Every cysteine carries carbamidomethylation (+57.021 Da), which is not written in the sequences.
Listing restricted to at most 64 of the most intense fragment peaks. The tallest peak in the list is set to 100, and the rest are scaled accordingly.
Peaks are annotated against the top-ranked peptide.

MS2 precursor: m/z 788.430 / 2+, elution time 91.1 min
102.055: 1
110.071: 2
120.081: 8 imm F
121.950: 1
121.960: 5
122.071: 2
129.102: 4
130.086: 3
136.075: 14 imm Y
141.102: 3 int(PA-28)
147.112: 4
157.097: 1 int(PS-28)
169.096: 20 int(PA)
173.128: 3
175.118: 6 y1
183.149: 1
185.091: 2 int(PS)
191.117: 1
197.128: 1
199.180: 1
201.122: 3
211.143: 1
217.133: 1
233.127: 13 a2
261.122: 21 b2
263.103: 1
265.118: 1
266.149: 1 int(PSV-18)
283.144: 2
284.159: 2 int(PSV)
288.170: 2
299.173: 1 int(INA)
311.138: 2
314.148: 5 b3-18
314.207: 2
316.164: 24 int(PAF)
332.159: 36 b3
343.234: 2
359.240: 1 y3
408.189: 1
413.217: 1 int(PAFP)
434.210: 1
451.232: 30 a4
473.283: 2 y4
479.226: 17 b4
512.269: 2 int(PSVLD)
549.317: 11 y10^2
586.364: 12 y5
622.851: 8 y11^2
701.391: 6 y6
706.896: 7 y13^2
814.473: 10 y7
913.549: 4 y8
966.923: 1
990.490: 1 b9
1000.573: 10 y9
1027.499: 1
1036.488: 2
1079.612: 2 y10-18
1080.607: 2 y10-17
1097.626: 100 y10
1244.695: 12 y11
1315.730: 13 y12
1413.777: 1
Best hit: YPAFPSVLDINAIR, 99%
Molecular formula: C74H114N18O20
Theoretical neutral mass: 1574.8457 Da
Intensity explained: 88%
Bonds covered: 12 of 13
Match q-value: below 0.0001
Precursor neutral mass: 1574.845 Da

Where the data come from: The sample analysed here came from Marchantia polymorpha. Conditions of this sample: run type: fraction series; material: thallus with rhizoids; pooled conditions: Tak-1, Tak-2, Mpfer-1, Mpmri-1; extract: strong cation exchange fractionation; fraction: SCX fraction 8. The digest was prepared with trypsin. Tandem mass spectra were obtained on Q Exactive Plus by means of HCD fragmentation.